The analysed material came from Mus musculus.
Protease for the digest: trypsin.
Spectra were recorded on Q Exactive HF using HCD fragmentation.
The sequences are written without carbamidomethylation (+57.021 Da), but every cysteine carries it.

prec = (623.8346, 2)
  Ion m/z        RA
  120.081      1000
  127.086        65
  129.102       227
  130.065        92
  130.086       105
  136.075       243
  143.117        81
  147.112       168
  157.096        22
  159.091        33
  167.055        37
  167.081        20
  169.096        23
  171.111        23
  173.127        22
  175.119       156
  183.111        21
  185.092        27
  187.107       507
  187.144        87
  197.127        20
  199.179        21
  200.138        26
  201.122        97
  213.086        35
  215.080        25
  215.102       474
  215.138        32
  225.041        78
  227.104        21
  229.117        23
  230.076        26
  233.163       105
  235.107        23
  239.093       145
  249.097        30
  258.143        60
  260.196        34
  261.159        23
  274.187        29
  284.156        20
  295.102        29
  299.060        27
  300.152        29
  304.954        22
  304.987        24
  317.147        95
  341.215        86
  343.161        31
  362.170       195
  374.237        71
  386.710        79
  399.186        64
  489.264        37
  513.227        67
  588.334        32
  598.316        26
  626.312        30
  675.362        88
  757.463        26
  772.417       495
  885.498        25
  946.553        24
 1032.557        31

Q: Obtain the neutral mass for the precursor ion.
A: By the relation M = (m/z − 1.00728) × 2, M is 1245.655 Da.

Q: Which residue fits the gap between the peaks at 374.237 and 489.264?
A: The observed gap, 115.027, agrees with the residue mass of aspartate (D), 115.027.

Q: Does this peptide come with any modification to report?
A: No.

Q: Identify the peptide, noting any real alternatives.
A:
* DVFLPSVDNLK 0.99

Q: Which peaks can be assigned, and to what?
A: y1 = 147.112, y2 = 260.196, y3 = 374.237, y4 = 489.264, y5 = 588.334, y6 = 675.362, y7 = 772.417, y7²⁺ = 386.710, y8 = 885.498, y9 = 1032.557, b2 = 215.102, b3 = 362.170, y1-H2O = 129.102, y1-NH3 = 130.086, a2 = 187.107, internal-PS-CO = 157.096, internal-PS-H2O = 167.081, internal-PS = 185.092, internal-DN = 230.076, internal-FL-CO = 233.163, internal-FL = 261.159, internal-DNL = 343.161, internal-PSVD = 399.186, internal-PSVDN = 513.227, internal-PSVDNL = 626.312, immonium F = 120.081

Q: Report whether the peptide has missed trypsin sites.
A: No missed cleavages.

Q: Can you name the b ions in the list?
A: b2 and b3.

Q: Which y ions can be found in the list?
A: y1, y2, y3, y4, y5, y6, y7, y8 and y9.